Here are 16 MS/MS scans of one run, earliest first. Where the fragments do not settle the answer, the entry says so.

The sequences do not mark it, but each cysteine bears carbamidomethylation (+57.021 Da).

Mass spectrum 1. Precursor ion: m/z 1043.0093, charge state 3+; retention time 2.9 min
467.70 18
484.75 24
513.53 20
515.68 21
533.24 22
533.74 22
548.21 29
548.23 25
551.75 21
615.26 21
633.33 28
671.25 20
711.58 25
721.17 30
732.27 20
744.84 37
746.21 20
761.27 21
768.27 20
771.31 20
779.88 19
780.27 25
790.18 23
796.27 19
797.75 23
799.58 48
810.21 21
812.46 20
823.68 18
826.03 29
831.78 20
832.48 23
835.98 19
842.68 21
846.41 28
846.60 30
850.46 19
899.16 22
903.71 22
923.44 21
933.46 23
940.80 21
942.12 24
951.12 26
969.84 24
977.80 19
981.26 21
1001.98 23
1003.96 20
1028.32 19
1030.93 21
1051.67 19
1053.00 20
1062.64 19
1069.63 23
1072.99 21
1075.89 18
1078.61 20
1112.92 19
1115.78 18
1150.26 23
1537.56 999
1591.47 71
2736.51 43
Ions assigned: no ion series assigned
Leading candidate: unassigned

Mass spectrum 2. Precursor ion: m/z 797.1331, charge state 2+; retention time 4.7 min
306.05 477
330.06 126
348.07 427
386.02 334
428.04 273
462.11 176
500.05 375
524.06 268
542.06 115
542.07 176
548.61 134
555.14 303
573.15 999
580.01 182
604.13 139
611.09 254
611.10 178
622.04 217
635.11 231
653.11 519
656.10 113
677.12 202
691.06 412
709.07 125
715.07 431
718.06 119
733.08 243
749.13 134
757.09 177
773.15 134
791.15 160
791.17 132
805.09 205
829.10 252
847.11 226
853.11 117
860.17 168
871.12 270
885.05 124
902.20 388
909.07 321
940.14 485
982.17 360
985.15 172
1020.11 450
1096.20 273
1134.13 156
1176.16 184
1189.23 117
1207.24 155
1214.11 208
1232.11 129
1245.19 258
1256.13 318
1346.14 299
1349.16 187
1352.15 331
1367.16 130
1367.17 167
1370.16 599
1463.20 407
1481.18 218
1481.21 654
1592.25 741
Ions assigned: no ion series assigned
Leading candidate: unknown

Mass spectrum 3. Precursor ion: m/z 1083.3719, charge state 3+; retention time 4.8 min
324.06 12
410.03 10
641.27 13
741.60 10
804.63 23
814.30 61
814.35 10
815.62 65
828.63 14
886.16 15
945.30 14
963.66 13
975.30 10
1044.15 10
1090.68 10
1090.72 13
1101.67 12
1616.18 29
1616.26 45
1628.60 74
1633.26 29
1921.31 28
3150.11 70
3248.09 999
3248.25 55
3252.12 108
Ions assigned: no ion series assigned
Leading candidate: unassigned

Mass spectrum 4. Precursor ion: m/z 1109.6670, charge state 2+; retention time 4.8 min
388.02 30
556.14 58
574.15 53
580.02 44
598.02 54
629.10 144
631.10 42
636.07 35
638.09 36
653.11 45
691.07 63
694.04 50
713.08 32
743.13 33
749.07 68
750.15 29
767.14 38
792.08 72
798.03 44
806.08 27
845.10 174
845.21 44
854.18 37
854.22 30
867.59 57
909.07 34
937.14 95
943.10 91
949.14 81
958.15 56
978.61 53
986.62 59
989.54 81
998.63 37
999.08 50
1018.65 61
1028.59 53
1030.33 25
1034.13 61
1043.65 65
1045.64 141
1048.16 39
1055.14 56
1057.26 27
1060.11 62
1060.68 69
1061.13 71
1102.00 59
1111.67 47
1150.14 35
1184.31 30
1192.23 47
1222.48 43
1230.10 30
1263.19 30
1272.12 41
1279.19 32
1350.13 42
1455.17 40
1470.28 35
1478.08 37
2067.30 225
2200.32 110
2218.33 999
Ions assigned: {"986.62": "y8"}
Leading candidate: LWEMLAYVLLPLLYLLVR (confidence 0.60) / LPLQTIMRLLQVLVPQVEK (confidence 0.10)
Another sequence also explains some of the peaks.

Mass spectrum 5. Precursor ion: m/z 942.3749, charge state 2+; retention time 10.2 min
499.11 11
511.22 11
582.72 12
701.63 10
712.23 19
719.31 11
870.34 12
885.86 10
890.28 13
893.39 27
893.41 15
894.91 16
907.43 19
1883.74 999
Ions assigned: no ion series assigned
Leading candidate: not identified

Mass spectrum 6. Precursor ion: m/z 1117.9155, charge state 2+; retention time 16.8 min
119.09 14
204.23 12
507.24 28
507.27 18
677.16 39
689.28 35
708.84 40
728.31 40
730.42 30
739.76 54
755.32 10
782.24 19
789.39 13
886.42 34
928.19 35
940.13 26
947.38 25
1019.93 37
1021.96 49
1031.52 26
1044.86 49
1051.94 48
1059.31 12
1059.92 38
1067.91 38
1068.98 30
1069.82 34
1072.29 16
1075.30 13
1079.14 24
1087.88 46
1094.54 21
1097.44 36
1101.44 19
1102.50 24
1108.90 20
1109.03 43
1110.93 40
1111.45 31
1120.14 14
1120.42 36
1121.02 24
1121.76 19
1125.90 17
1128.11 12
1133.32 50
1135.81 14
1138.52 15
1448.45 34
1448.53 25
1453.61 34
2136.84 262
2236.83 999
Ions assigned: {"507.24": "y5", "886.42": "y8 +IHE", "1102.50": "y10 +SE", "1133.32": "b9", "1044.86": "b18²⁺", "755.32": "y7-H2O", "1108.90": "p-H2O²⁺"}
Leading candidate: (-17.03)-QRGS(+79.97)ET(+79.97)DTDSEIHESASDK (confidence 0.30) / (-17.03)-QRGS(+79.97)ETDT(+79.97)DSEIHESASDK (confidence 0.15) / (-17.03)-QRGSET(+79.97)DT(+79.97)DSEIHESASDK (confidence 0.10)
Localization is not certain.

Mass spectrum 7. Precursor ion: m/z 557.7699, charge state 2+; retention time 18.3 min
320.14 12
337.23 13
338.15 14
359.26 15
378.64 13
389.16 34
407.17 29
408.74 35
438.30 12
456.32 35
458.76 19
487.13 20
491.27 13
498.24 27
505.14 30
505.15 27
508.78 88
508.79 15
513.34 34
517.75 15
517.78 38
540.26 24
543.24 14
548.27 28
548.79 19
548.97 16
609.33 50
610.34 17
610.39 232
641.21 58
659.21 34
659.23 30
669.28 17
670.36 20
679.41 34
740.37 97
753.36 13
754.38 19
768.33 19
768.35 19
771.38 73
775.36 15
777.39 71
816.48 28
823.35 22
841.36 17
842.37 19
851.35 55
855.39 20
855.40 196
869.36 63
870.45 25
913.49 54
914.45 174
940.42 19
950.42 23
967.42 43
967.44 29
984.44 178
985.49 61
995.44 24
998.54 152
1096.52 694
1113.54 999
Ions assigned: no ion series assigned
Leading candidate: unidentified

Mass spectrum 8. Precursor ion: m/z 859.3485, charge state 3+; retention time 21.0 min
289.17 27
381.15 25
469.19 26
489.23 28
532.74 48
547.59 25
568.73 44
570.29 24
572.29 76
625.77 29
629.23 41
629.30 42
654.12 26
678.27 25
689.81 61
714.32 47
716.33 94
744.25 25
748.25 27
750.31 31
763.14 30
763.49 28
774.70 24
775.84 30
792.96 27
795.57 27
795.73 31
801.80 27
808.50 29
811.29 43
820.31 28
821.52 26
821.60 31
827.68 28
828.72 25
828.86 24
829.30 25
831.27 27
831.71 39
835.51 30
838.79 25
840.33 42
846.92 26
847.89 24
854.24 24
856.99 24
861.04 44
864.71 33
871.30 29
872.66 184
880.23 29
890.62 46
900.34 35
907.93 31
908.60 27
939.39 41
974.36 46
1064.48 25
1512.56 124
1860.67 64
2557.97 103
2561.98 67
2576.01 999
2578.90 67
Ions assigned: {"572.29": "y5", "629.30": "y6 +G", "716.33": "y7 +S", "489.23": "y10²⁺ +GGF", "1064.48": "y11 +S", "532.74": "y11²⁺", "689.81": "y14²⁺ +GQE", "381.15": "b3 +QDH", "1512.56": "b13", "1860.67": "b17", "974.36": "b18²⁺ +S", "469.19": "b9-H2O²⁺", "748.25": "b13-NH3²⁺", "2576.01": "p"}
Leading candidate: QDHPSSM(+15.99)GVY(+79.97)GQESGGFSGPGENR (confidence 0.75) / QDHPS(+79.97)SM(+15.99)GVYGQESGGFSGPGENR (confidence 0.10) / QDHPSS(+79.97)M(+15.99)GVYGQESGGFSGPGENR (confidence 0.05)
Localization is not certain.
Protein: RNA-binding protein EWS (EWSR1, Q01844)
Taxon: Homo sapiens

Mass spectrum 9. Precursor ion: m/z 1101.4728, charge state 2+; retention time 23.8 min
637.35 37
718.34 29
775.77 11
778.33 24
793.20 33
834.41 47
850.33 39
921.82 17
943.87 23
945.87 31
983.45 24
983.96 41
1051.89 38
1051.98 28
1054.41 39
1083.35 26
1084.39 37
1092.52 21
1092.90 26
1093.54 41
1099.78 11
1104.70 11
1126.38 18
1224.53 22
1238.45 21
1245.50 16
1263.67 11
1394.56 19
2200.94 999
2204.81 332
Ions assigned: no ion series assigned
Leading candidate: no confident match

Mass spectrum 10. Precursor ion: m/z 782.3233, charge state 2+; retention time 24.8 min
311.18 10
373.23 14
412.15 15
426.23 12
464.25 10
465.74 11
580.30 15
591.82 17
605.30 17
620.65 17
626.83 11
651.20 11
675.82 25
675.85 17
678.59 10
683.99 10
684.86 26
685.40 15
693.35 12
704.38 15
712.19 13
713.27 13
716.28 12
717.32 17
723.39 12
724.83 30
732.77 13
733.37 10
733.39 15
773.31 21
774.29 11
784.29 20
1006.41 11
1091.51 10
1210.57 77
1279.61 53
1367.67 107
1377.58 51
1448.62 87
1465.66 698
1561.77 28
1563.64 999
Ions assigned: {"1210.57": "y10", "1448.62": "y12 +T(+79.97)G", "685.40": "y6-H3PO4", "675.82": "y12-H3PO4²⁺", "716.28": "y12-NH3²⁺", "773.31": "p-H2O²⁺", "1563.64": "p"}
Leading candidate: DT(+79.97)GLPGCQSS(+79.97)LLR (confidence 0.30) / DT(+79.97)GLPGCQS(+79.97)SLLR (confidence 0.25)
Localization is not certain.

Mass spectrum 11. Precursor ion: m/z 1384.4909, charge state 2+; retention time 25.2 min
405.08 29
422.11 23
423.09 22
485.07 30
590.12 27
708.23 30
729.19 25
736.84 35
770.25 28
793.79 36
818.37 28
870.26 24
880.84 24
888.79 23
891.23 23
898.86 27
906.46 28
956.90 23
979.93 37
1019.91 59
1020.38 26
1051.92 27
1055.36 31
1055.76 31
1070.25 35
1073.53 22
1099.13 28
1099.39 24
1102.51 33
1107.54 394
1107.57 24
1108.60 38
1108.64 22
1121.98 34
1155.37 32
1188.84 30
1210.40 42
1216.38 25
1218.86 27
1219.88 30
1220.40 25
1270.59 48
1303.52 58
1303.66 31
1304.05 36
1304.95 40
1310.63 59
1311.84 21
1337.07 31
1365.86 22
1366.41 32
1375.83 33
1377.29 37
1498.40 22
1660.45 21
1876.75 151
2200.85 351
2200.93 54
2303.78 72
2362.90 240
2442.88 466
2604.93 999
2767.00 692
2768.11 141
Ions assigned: no ion series assigned
Leading candidate: unidentified

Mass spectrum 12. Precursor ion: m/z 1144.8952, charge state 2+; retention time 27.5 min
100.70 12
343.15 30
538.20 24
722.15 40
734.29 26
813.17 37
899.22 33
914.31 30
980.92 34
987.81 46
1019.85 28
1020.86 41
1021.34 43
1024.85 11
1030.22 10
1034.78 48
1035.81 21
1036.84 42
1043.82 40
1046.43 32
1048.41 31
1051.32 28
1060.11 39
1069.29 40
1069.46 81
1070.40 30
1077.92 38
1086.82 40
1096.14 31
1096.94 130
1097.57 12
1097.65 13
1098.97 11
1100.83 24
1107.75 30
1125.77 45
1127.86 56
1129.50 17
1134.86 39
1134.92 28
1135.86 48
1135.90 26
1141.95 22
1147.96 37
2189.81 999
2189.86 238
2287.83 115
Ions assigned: no ion series assigned
Leading candidate: no peptide assigned

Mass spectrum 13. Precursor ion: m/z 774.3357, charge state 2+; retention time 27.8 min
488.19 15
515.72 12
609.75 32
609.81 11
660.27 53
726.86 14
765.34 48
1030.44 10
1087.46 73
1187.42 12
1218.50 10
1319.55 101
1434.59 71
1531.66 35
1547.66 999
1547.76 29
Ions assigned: {"1030.44": "y8", "515.72": "y8²⁺", "1087.46": "y9 +G", "1218.50": "y10 +M", "609.75": "y10²⁺", "1319.55": "y11 +T", "660.27": "y11²⁺", "1434.59": "y12 +D", "1187.42": "b10", "1547.66": "p"}
Leading candidate: IDTMGTY(+79.97)HGMTLK (confidence 0.99)
Formula: C63H103N16O23PS2
Calculated mass: 1546.6561 Da
Intensity explained: 90%
Protein: Parafibromin (CDC73, Q6P1J9)
Taxon: Homo sapiens

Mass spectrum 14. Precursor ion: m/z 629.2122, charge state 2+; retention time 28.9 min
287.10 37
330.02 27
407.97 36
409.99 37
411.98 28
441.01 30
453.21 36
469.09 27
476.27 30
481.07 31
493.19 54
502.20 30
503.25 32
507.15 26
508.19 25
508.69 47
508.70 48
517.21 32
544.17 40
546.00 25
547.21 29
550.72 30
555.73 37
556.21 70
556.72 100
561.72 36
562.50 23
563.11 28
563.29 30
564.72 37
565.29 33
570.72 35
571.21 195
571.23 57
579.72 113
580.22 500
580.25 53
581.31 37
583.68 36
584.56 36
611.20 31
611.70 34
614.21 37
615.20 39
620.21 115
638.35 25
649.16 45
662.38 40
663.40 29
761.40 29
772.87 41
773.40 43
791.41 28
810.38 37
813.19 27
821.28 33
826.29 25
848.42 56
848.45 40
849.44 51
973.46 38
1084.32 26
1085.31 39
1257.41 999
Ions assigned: no ion series assigned
Leading candidate: unassigned

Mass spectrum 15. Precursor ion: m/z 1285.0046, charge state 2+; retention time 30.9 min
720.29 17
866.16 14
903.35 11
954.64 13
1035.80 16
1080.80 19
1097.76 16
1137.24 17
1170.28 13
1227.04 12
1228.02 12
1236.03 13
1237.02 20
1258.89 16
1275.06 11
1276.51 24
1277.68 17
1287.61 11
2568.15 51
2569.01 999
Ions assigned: no ion series assigned
Leading candidate: none found

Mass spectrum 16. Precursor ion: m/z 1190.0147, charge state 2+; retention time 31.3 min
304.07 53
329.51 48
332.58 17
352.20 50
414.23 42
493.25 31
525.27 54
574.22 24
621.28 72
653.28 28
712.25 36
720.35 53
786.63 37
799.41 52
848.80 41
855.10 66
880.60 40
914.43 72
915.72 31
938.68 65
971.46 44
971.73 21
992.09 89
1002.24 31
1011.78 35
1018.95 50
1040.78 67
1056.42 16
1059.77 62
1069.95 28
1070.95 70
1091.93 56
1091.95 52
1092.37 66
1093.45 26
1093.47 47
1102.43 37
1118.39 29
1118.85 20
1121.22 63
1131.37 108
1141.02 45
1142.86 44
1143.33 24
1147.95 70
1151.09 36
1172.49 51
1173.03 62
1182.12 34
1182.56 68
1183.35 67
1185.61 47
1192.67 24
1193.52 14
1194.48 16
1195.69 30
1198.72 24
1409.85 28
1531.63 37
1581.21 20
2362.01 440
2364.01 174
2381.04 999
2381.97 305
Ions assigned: {"621.28": "y5", "720.35": "y6 +V", "414.23": "b4", "799.41": "b7 +QAW", "914.43": "b8 +D", "971.46": "b9 +G", "1531.63": "b13", "525.27": "b5-NH3", "1141.02": "p-H3PO4²⁺"}
Leading candidate: QITAQAWDGTTDY(+79.97)QVEETSR (confidence 0.40) / QITAQAWDGTT(+79.97)DYQVEETSR (confidence 0.30) / QITAQAWDGT(+79.97)TDYQVEETSR (confidence 0.15)
Localization is not certain.
Protein: 17S U2 SnRNP complex component HTATSF1 (HTATSF1, O43719)
Taxon: Homo sapiens

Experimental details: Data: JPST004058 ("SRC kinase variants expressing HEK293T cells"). The sample was sourced from Homo sapiens. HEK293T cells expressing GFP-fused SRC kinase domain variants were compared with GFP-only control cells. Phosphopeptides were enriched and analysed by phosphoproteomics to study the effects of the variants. Experimental condition: strain: HEK293T; material: cell lysate; extract: TiO2 phosphopeptide enrichment. The proteins were cleaved with trypsin.